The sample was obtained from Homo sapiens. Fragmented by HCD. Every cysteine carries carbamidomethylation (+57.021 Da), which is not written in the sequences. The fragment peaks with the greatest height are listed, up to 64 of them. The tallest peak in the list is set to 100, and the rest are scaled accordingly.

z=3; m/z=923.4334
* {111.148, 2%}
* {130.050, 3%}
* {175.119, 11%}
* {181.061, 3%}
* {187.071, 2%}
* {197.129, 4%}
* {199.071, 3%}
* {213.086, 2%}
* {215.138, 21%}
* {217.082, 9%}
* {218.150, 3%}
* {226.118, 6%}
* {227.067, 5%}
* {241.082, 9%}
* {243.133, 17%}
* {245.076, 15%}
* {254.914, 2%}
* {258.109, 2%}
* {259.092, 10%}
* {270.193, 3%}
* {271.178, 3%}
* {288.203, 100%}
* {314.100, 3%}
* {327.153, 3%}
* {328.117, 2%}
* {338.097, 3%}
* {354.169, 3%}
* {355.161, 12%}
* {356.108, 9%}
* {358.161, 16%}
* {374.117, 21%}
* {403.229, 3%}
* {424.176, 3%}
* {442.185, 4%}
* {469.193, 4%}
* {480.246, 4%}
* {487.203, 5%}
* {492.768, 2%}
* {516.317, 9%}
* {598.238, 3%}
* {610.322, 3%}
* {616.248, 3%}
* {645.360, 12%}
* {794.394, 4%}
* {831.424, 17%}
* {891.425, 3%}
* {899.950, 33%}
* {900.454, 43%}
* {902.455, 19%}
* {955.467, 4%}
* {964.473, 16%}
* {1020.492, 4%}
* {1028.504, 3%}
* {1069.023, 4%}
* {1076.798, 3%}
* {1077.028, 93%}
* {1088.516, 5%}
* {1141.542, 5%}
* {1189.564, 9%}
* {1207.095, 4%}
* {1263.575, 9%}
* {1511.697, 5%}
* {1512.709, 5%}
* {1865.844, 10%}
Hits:
  LEDEEPQEPNRLETGEAGEELDLR, 99%
PTMs: none; Molecular formula: C114H182N32O48; Calculated mass: 2767.2784 Da; Species: Homo sapiens; Observed mass: 2767.278 Da
Peaks accounted for:
* {111.148, 2%} n/a
* {130.050, 3%} n/a
* {175.119, 11%} y1
* {181.061, 3%} n/a
* {187.071, 2%} int. GE
* {197.129, 4%} n/a
* {199.071, 3%} n/a
* {213.086, 2%} n/a
* {215.138, 21%} a2
* {217.082, 9%} int. ED-CO
* {218.150, 3%} n/a
* {226.118, 6%} int. PQ
* {227.067, 5%} int. ED-H2O
* {241.082, 9%} int. EE-H2O
* {243.133, 17%} b2
* {245.076, 15%} int. ED
* {254.914, 2%} n/a
* {258.109, 2%} int. QE
* {259.092, 10%} int. EE
* {270.193, 3%} y2-H2O
* {271.178, 3%} y2-NH3
* {288.203, 100%} y2
* {314.100, 3%} n/a
* {327.153, 3%} n/a
* {328.117, 2%} n/a
* {338.097, 3%} n/a
* {354.169, 3%} n/a
* {355.161, 12%} int. EPQ
* {356.108, 9%} int. EDE-H2O
* {358.161, 16%} b3
* {374.117, 21%} int. EDE
* {403.229, 3%} y3
* {424.176, 3%} n/a
* {442.185, 4%} n/a
* {469.193, 4%} b4-H2O
* {480.246, 4%} n/a
* {487.203, 5%} b4
* {492.768, 2%} n/a
* {516.317, 9%} y4
* {598.238, 3%} b5-H2O
* {610.322, 3%} n/a
* {616.248, 3%} b5
* {645.360, 12%} y5
* {794.394, 4%} y14++
* {831.424, 17%} y7
* {891.425, 3%} y16-NH3++
* {899.950, 33%} y16++
* {900.454, 43%} y16++ isotope
* {902.455, 19%} y8
* {955.467, 4%} y17-H2O++
* {964.473, 16%} y17++
* {1020.492, 4%} n/a
* {1028.504, 3%} y18++
* {1069.023, 4%} n/a
* {1076.798, 3%} n/a
* {1077.028, 93%} y19++
* {1088.516, 5%} y10
* {1141.542, 5%} y20++
* {1189.564, 9%} y11
* {1207.095, 4%} n/a
* {1263.575, 9%} y22++
* {1511.697, 5%} n/a
* {1512.709, 5%} n/a
* {1865.844, 10%} n/a